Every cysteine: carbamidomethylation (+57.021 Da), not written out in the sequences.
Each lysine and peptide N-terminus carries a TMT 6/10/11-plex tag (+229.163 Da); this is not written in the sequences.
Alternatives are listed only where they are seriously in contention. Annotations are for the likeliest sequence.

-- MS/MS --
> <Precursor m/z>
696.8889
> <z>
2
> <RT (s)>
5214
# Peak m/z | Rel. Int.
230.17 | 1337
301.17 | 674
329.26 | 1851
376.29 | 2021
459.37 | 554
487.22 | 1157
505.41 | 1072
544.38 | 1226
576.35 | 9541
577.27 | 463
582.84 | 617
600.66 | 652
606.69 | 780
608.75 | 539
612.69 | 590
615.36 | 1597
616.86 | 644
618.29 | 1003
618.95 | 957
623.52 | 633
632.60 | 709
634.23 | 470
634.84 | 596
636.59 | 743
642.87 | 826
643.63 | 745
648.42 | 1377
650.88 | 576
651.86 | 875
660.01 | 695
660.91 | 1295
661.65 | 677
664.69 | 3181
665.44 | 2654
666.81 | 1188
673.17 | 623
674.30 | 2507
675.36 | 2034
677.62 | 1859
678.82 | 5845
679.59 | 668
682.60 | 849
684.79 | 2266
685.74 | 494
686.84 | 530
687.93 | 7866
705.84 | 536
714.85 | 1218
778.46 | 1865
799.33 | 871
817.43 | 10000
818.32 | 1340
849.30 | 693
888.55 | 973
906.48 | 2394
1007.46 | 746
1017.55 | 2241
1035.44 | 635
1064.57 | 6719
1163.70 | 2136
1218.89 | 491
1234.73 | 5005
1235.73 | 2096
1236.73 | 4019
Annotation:
376.29: y(1)
505.41: y(2)
576.35: y(3)
778.46: y(5)
906.48: y(7)
1007.46: y(8)
1064.57: y(9)
329.26: b(1)
487.22: b(3)
544.38: b(4)
615.36: b(5)
817.43: b(7)
888.55: b(8)
1017.55: b(9)
799.33: b(7)-H2O
301.17: a(1)
459.37: a(3)
687.93: precursor-H2O++
577.27: y(3) 13C
818.32: b(7) 13C
Call: VGTGASDAEK
Conf.: 0.99
Modifications: only the fixed ones
Intensity explained: 48%
Bonds covered: 8 of 9
Protein match: Gelsolin (Gsn, Q68FP1)
Location: 604-613
Cleavage: one end was not made by the enzyme

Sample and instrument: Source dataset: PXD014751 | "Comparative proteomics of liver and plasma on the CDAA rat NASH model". The sample was obtained from Rattus norvegicus. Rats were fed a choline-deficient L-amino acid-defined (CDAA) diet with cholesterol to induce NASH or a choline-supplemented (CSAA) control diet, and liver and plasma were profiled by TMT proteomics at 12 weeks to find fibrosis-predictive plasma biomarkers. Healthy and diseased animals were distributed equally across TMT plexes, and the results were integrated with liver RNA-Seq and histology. Sample conditions: strain: Han Wistar (RjHan:WI); time: 12 weeks on diet; diet: CDAA and CSAA animals mixed in one TMT plex. Peptides were generated by digestion with trypsin. These are CID spectra acquired on Orbitrap Fusion Lumos. Fragments were measured at unit resolution, so match them within 0.5 m/z.